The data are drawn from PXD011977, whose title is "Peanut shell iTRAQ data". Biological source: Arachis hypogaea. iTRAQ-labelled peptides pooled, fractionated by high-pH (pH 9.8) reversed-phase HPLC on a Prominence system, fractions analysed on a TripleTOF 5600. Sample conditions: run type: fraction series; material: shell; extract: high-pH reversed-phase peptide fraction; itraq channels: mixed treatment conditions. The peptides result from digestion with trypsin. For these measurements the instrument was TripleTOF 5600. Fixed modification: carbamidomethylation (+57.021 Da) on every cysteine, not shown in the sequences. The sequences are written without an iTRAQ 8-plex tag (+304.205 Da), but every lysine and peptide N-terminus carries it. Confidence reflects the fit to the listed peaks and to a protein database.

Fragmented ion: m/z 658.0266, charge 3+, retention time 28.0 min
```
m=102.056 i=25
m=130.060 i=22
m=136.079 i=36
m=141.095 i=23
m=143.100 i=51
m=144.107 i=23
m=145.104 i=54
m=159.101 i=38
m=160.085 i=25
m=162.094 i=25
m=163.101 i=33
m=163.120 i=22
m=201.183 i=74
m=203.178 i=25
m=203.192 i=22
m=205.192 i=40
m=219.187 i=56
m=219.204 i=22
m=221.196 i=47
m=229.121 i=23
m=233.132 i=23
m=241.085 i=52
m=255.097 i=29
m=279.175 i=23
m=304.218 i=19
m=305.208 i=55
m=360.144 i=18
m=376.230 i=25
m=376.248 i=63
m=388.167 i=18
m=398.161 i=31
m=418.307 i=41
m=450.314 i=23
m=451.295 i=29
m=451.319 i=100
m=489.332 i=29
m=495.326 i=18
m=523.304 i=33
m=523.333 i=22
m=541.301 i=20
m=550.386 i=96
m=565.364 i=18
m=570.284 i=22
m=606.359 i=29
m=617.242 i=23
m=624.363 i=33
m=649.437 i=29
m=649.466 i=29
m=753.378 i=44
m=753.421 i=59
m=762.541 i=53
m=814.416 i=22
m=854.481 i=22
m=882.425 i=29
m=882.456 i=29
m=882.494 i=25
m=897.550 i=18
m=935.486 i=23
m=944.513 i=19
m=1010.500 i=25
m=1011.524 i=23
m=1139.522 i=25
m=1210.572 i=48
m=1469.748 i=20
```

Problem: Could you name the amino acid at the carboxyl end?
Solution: That is lysine (K).

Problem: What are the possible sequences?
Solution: AFTEEQEALVVK
Certainty: very strong

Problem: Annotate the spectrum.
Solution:
102.056 imm. E
376.248 b1
451.319 y1
495.326 a2
550.386 y2
606.359 b3-H2O
624.363 b3
649.466 y3
753.421 b4
762.541 y4
882.456 b5
1010.500 b6
1210.572 b8

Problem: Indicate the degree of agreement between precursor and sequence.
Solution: Theoretical m/z 658.0452; mass error -28.3 ppm.

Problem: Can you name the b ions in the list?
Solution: b1, b3, b4, b5, b6 and b8.

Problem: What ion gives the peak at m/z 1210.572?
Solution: The peak at m/z 1210.572 belongs to b8, i.e. the first 8 residues (AFTEEQEA), charge 1+.